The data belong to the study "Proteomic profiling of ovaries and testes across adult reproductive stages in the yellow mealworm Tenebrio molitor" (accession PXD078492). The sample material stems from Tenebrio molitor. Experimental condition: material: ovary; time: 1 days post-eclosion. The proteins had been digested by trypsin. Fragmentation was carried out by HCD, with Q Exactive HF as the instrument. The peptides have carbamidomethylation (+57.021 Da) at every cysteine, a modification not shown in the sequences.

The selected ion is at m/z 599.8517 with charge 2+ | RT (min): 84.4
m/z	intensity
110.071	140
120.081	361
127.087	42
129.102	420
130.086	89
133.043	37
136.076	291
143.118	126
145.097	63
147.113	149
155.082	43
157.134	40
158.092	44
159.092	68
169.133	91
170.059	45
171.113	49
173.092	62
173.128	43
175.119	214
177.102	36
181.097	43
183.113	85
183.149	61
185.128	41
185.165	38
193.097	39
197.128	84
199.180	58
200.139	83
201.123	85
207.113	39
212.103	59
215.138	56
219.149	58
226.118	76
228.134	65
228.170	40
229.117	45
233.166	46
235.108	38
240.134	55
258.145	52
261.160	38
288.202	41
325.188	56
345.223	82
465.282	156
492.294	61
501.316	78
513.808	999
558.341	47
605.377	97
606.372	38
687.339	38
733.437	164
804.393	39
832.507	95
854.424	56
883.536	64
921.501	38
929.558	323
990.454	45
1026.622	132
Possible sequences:
1. ATPPVQLAFVR (very high, 99%)
Mods: none; Theoretical neutral mass: 1197.6870 Da; Precursor mass error: +1.5 ppm; Cleavages seen: 7 of 10; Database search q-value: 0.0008; Precursor neutral mass: 1197.689 Da; Residues whose order the peaks leave open: A1-T2, A8-V10
Fragment ions: y1 = 175.119, y4 = 492.294, y5 = 605.377, y6 = 733.437, y7 = 832.507, y8 = 929.558, y8^2 = 465.282, y9^2 = 513.808, b2 = 173.092, y1-17 = 158.092, b2-18 = 155.082, a2 = 145.097, int LA-28 = 157.134, int PV-28 = 169.133, int LA = 185.128, int PV = 197.128, int VQ-28 = 200.139, int VQ = 228.134, int PVQ = 325.188, F immonium = 120.081